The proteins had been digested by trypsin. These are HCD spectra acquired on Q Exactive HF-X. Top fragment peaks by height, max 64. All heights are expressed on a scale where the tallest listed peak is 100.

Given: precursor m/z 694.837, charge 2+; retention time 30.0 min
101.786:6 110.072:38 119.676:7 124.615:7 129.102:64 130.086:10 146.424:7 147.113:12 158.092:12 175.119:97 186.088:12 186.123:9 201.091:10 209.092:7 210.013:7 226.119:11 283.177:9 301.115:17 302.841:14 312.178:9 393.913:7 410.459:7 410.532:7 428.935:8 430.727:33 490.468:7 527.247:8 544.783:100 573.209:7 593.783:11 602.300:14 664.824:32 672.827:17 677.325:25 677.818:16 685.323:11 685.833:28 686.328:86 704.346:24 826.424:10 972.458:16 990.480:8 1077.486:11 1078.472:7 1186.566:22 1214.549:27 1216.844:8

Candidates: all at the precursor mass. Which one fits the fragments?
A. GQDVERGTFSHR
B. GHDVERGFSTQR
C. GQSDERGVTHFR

Answer A: GQDVERGTFSHR.

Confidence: confident, 99%
Assignments:
H immonium	110.072
a2	158.092
y1	175.119
b2	186.088
b3	301.115
y2	312.178
y7^2+	430.727
y9^2+	544.783
y10-17^2+	593.783
y10^2+	602.300
b6	685.323
parent-18^2+	685.833
parent-17^2+	686.328
y6	704.346
b9-18	972.458
b9	990.480
b10	1077.486
y10-17	1186.566
b11	1214.549